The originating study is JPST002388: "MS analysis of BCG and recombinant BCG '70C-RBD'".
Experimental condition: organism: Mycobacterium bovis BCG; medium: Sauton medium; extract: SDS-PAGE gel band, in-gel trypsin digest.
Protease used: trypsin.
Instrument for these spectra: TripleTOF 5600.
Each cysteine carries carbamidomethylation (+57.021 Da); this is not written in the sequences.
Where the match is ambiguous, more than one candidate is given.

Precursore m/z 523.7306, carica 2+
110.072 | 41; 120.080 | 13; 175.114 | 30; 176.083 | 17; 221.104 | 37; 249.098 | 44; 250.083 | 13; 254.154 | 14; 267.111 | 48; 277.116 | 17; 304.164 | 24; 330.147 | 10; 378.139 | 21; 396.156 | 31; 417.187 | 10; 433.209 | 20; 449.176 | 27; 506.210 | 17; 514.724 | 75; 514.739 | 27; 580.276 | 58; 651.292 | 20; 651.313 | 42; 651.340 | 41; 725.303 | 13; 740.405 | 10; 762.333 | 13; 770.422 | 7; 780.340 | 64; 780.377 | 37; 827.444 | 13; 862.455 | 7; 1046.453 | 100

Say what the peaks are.
304.164 is y2 +ER | 433.209 is y3 +E | 580.276 is y4 +F | 651.313 is y5 +A | 267.111 is b2 +EH | 396.156 is b3 +E | 762.333 is y6-H2O | 249.098 is b2-H2O | 378.139 is b3-H2O | 449.176 is b4-H2O | 725.303 is b6-H2O | 514.724 is prec-H2O++ | 110.072 is immonium H | 120.080 is immonium F

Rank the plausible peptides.
EHEAFEER, 99%

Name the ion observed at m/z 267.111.
The peak at m/z 267.111 belongs to b2, i.e. the first 2 residues (EH), charge 1+.